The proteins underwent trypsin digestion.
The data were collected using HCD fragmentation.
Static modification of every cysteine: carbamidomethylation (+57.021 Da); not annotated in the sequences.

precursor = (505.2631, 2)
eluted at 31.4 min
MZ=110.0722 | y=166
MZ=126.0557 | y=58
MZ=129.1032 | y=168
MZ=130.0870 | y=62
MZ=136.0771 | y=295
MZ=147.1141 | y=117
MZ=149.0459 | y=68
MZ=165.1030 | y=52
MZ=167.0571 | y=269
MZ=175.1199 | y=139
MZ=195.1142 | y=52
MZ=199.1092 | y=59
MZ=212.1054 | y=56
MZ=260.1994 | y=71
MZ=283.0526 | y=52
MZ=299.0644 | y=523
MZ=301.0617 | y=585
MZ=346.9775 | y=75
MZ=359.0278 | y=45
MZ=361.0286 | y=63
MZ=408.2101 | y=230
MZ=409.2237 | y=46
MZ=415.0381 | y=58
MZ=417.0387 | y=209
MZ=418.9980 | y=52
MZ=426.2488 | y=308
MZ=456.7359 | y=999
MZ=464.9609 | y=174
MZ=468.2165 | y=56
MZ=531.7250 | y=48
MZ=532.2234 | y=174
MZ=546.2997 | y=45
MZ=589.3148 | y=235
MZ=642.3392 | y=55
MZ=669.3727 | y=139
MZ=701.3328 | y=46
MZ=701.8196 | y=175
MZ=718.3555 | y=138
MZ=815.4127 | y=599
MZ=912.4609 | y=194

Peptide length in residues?
Length: 9 residues.

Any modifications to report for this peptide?
No, none.

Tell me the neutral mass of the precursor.
1008.512 Da, found by subtracting 1.00728 from the m/z and multiplying the difference by 2.

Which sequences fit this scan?
PPPEYPGPR 99%

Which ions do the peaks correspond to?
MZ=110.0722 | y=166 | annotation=n/a
MZ=126.0557 | y=58 | annotation=n/a
MZ=129.1032 | y=168 | annotation=n/a
MZ=130.0870 | y=62 | annotation=n/a
MZ=136.0771 | y=295 | annotation=immonium Y
MZ=147.1141 | y=117 | annotation=n/a
MZ=149.0459 | y=68 | annotation=n/a
MZ=165.1030 | y=52 | annotation=n/a
MZ=167.0571 | y=269 | annotation=n/a
MZ=175.1199 | y=139 | annotation=y1
MZ=195.1142 | y=52 | annotation=b2
MZ=199.1092 | y=59 | annotation=n/a
MZ=212.1054 | y=56 | annotation=n/a
MZ=260.1994 | y=71 | annotation=n/a
MZ=283.0526 | y=52 | annotation=n/a
MZ=299.0644 | y=523 | annotation=n/a
MZ=301.0617 | y=585 | annotation=n/a
MZ=346.9775 | y=75 | annotation=n/a
MZ=359.0278 | y=45 | annotation=n/a
MZ=361.0286 | y=63 | annotation=n/a
MZ=408.2101 | y=230 | annotation=y7^2
MZ=409.2237 | y=46 | annotation=y4-NH3
MZ=415.0381 | y=58 | annotation=n/a
MZ=417.0387 | y=209 | annotation=n/a
MZ=418.9980 | y=52 | annotation=n/a
MZ=426.2488 | y=308 | annotation=y4
MZ=456.7359 | y=999 | annotation=y8^2
MZ=464.9609 | y=174 | annotation=n/a
MZ=468.2165 | y=56 | annotation=n/a
MZ=531.7250 | y=48 | annotation=n/a
MZ=532.2234 | y=174 | annotation=n/a
MZ=546.2997 | y=45 | annotation=n/a
MZ=589.3148 | y=235 | annotation=y5
MZ=642.3392 | y=55 | annotation=n/a
MZ=669.3727 | y=139 | annotation=n/a
MZ=701.3328 | y=46 | annotation=y6-NH3
MZ=701.8196 | y=175 | annotation=n/a
MZ=718.3555 | y=138 | annotation=y6
MZ=815.4127 | y=599 | annotation=y7
MZ=912.4609 | y=194 | annotation=y8